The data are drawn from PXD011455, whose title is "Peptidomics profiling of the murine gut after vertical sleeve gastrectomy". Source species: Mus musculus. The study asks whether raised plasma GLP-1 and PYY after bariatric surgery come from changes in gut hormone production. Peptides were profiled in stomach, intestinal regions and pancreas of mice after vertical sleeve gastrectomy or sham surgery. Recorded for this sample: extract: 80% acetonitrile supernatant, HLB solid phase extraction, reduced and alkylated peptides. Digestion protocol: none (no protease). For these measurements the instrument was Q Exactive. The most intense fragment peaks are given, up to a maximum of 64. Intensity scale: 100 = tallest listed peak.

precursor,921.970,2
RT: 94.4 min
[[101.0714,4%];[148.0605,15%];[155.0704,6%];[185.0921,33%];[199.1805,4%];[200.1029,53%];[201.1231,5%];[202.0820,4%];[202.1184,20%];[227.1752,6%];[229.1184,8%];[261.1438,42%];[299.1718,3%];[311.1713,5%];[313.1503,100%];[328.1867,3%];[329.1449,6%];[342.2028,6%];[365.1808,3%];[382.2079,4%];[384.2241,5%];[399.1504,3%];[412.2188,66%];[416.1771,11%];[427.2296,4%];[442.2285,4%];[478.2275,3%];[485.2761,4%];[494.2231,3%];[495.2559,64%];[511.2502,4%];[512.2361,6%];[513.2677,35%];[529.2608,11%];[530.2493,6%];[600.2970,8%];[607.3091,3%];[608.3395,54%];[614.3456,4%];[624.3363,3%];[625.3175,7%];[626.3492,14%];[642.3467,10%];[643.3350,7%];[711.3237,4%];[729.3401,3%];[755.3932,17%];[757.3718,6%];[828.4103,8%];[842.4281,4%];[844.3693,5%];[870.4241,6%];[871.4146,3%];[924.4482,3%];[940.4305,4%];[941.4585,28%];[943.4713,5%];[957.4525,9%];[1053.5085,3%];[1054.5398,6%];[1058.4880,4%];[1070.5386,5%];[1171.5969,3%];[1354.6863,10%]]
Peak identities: {"y1+ +E": 148.0605, "y2+ +L": 261.1438, "b2+ +[Acetyl]-AA": 185.0921, "b3+ +Q": 313.1503, "b4+ +V": 412.2188, "b5+ +T": 513.2677, "b6+ +L": 626.3492, "b7+ +E": 755.3932, "b8+ +D": 870.4241, "b9+ +A": 941.4585, "b10+ +L": 1054.5398, "b13+ +SNV": 1354.6863, "y10-H2O+": 1070.5386, "b5-H2O+": 495.2559, "b6-H2O+": 608.3395, "a4+": 384.2241, "a8+": 842.4281, "internal LL-CO": 199.1805, "internal AQ": 200.1029, "internal VT": 201.1231, "internal SN": 202.0820, "internal LL": 227.1752, "internal DL": 229.1184, "internal AQV": 299.1718, "internal VDL": 328.1867, "internal NVD": 329.1449, "internal DLL": 342.2028, "internal SNVD": 416.1771, "internal NVDL": 442.2285, "imm. Q": 101.0714}
Peptide call: [Acetyl]-AAQVTLEDALSNVDLLE
ID confidence: 99%
Intensity explained: 77%
Protein match: Cytoplasmic FMR1-interacting protein 1 (Cyfip1, Q7TMB8)
Location: 2-18
Measured neutral mass: 1841.925 Da